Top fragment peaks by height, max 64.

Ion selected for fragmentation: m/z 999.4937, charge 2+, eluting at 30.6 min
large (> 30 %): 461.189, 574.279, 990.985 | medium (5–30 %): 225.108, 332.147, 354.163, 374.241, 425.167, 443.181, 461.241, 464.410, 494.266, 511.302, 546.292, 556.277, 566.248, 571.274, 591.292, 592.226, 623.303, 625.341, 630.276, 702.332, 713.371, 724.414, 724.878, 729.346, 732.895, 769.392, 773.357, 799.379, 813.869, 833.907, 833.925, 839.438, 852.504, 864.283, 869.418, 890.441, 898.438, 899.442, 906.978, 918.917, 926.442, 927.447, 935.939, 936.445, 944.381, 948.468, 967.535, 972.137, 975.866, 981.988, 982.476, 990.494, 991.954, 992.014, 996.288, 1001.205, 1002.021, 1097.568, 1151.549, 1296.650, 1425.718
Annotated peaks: parent-NH3²⁺ 990.985 | b(4) 461.189 | b(5) 574.279 | y(14)²⁺ 833.925 | y(5) 625.341 | parent-H2O²⁺ 990.494 | b(6) 702.332 | y(6) 724.414 | y(7) 852.504 | y(11) 1296.650 | b(4)-H2O 443.181 | b(7) 773.357 | y(8) 967.535 | b(3) 332.147 | y(3) 374.241 | b(16)²⁺ 926.442 | b(15)²⁺ 869.418 | y(13)²⁺ 769.392 | y(4)-NH3 494.266 | y(15)²⁺ 898.438 | y(4) 511.302
Proposed peptide: TTEELQAEEDKVNHINK (50%); TTEELQAEEDKVNHLNK (50%)
These differ only by I and L, which have the same mass.
Precursor neutral mass: 1996.973 Da

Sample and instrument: Derived from Adineta vaga. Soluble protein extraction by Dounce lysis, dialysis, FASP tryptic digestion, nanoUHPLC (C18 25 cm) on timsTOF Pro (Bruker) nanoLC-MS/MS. Conditions of this sample: material: whole animal soluble protein extract. The enzyme used for digestion was trypsin. Spectra from timsTOF Pro.